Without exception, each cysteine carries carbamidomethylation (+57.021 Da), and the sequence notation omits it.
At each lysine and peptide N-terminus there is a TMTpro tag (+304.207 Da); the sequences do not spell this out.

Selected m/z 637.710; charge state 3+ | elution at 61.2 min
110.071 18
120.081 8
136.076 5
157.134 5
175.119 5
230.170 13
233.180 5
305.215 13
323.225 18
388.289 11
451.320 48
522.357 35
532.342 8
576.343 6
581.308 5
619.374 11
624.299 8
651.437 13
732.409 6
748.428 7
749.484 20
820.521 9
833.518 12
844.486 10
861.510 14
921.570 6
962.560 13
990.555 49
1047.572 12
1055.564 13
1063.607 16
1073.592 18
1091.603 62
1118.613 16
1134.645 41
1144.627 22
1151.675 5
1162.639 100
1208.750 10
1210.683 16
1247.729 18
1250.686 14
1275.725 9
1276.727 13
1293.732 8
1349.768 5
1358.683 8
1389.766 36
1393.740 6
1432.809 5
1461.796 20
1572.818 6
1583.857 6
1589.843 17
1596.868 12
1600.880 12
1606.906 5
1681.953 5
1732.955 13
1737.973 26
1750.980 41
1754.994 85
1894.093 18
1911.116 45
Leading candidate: RDTALETALNAK
ID confidence: 99%
Molecular formula: C70[13C]14H145N19[15N]4O26
Theoretical neutral mass: 1910.1082 Da
Protein: SWI/SNF-related matrix-associated actin-dependent regulator of chromatin subfamily A member 4 (Smarca4, Q8K1P7)
Protein positions: 426-437
Species: Rattus norvegicus
Stretches of unproven order: R1-D2, T3-A4
Assigned peaks: {"tag ion": 305.215, "y1": 451.320, "y2": 522.357, "b2": 576.343, "y3-17": 619.374, "b4": 748.428, "y4": 749.484, "y5": 820.521, "a5": 833.518, "b5-17": 844.486, "b5": 861.510, "y6": 921.570, "a6": 962.560, "b6": 990.555, "a7": 1063.607, "b7-18": 1073.592, "b7": 1091.603, "a8": 1134.645, "b8-18": 1144.627, "b8": 1162.639, "a9": 1247.729, "b9": 1275.725, "b9 13C": 1276.727, "b10": 1389.766, "y11-18": 1432.809, "parent": 1911.116}

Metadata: Sample species: Rattus norvegicus. The sample: material: hippocampus; time: young adult (8 weeks old at start); tmt mix: ethanol gavage and water gavage rats; fraction: 3. The proteins were cleaved with trypsin. The peptides were measured on Q Exactive HF.